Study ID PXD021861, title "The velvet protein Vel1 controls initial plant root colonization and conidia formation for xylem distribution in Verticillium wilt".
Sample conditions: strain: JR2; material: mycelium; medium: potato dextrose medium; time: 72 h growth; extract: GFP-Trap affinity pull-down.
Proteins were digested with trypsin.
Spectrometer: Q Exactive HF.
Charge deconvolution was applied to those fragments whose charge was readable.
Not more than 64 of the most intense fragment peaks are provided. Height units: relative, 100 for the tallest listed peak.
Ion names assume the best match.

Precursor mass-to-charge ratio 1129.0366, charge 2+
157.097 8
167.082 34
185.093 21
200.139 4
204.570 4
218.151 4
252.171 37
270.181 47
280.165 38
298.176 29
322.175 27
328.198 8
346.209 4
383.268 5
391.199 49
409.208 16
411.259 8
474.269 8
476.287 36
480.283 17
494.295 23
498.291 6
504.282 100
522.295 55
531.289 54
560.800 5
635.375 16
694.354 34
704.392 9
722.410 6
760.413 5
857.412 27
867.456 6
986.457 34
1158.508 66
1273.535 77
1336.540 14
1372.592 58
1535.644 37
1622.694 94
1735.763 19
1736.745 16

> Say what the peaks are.
b5-H2O 504.282
y14 1622.694
y11 1273.535
y10 1158.508
y12 1372.592
b5 522.295
y5 531.289
b4-H2O 391.199
internal IPS-H2O 280.165
y13 1535.644
y8 986.457
y6 694.354
internal PS-H2O 167.082
internal IPS 298.176
b3 322.175
y7 857.412
a5 494.295
internal PS 185.093
y15 1735.763
b6 635.375
b4 409.208
b7-H2O 704.392
internal IPSI 411.259
internal PS-CO 157.097
y4 474.269
y3-H2O 328.198
b7 722.410
internal PSILS 498.291
b8-H2O 867.456
y2 218.151
y3 346.209
y2-H2O 200.139

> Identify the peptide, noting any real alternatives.
(pyro)-QIPSILSYVDGDEYYGQQAK
Confidence in the match: firm, 99%

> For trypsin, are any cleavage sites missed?
No site was missed.